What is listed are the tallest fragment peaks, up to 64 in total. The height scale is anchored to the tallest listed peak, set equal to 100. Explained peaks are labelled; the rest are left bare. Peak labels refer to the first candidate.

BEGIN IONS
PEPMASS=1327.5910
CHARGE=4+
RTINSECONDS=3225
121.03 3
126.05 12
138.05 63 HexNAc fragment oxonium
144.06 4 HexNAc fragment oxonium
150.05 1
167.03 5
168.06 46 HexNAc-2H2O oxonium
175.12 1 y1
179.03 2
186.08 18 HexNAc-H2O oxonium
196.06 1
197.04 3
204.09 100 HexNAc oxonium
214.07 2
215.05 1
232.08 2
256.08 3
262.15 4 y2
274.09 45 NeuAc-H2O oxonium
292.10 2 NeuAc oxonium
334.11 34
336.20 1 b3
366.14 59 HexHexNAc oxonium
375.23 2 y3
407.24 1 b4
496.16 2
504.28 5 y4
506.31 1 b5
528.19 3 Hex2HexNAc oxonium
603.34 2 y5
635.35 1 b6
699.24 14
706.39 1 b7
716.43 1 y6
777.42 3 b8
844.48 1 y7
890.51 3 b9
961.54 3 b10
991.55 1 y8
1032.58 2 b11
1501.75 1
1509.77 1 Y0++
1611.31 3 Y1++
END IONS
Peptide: VVHAVEAALAAFNAQNNGSYFQLVEISR plus an N-glycan near 2288 Da; its composition is open, taking the precursor as the M+1 isotope peak
Confidence: 90%

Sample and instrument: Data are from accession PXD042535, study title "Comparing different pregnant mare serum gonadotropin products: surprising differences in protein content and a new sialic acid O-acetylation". Organism(s): Equus caballus. Sample details: material: pregnant mare serum gonadotropin product; product: company A. The proteins had been digested by trypsin. Measured on Q Exactive.